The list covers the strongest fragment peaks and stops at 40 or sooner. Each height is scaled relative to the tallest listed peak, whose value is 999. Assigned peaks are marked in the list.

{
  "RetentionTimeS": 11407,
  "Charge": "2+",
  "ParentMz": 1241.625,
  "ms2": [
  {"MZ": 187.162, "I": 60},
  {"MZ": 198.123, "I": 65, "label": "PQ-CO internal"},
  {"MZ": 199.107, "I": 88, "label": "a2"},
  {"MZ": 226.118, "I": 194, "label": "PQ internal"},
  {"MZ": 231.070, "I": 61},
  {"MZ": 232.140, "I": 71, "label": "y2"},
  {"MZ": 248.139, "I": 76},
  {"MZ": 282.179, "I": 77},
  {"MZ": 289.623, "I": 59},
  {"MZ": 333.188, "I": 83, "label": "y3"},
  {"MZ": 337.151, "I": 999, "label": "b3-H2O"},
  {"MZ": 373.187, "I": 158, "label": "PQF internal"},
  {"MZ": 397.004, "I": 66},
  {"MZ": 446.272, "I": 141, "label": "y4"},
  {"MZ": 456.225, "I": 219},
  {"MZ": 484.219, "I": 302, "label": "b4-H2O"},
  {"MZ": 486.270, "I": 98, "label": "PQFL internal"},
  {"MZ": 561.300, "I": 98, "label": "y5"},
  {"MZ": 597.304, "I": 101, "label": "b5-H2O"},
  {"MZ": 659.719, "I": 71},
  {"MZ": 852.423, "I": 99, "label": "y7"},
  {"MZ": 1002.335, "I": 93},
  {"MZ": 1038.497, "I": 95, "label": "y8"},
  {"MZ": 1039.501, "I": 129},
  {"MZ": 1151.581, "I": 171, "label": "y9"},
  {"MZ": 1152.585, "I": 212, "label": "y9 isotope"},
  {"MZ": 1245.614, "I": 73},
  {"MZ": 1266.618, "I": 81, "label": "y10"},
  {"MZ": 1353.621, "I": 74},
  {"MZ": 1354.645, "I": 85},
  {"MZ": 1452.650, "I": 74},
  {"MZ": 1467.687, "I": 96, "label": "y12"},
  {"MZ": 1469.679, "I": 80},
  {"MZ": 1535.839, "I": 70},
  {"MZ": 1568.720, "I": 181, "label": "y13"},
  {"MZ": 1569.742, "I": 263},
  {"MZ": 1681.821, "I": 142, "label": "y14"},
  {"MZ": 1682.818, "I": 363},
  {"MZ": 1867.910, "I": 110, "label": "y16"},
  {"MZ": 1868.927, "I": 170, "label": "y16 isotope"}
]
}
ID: EPQFLSVLTNSDIWYQDITGR [90%]
PTMs: none | Chemical formula: C112H168N28O36 | Intensity explained: 65% | Measured neutral mass: 2481.235 Da

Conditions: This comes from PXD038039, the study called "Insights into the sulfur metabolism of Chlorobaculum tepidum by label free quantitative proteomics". Source organism: Chlorobaculum tepidum TLS. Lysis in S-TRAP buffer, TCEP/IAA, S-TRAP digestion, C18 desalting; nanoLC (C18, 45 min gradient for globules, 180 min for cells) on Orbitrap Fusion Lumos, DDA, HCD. Sample conditions: material: whole cell lysate; time: 20 hours post incubation. Proteins were digested with trypsin. Fragmentation used: HCD.